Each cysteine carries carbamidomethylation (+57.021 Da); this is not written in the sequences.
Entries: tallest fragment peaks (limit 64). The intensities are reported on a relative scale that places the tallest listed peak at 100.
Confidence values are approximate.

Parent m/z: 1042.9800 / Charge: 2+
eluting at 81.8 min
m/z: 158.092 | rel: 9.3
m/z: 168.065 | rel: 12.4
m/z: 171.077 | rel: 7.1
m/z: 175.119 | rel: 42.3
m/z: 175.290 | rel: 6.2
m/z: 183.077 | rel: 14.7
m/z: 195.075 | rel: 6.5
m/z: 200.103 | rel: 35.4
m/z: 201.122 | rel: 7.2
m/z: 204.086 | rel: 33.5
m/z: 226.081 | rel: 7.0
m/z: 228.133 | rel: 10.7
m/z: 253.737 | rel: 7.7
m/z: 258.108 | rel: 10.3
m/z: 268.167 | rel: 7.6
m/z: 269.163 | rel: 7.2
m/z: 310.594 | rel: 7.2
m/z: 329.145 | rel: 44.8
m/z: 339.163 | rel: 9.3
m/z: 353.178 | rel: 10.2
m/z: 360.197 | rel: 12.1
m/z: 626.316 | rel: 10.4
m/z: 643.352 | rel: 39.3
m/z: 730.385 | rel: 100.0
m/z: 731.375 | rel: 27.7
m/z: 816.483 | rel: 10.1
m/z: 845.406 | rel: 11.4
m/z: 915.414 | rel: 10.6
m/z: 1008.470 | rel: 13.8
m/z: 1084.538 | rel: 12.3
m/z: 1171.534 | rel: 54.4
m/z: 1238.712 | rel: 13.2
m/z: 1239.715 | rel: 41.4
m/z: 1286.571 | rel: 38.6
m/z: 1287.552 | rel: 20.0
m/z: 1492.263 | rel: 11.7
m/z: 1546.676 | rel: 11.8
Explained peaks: 175.119 [y1 +R] | 360.197 [y3 +NA] | 643.352 [y6 +PSV] | 730.385 [y7 +S] | 845.406 [y8 +D] | 1008.470 [y9 +Y] | 1171.534 [y10 +Y] | 1286.571 [y11 +D] | 200.103 [b2 +AQ] | 329.145 [b3 +E] | 158.092 [y1-17] | 626.316 [y6-17] | 183.077 [b2-17] | 228.133 [LN internal] | 258.108 [QE internal]
Peptide call: AQELNELDYYDSPSVNAR picked at isotope +1
Match confidence: 65%
Other possibilities: AQELN[Deamidated]ELDYYDSPSVNAR - 25%
Deamidation and a 13C precursor both add about 1 Da.
Protein: Alpha-actinin-1 (ACTN1, P12814)
Location: 458-475
Observed mass: 2083.945 Da (M+1 peak)

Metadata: The sample originates from Homo sapiens. Experimental condition: material: lymph node metastasis tissue; clinical group: metastatic melanoma; extract: tryptic peptides, SCX fractionated; method: nano-LC C18, Q Exactive top10 DDA; fraction: SCX fraction 40 mM KCl. For these spectra the fragmentation method was HCD.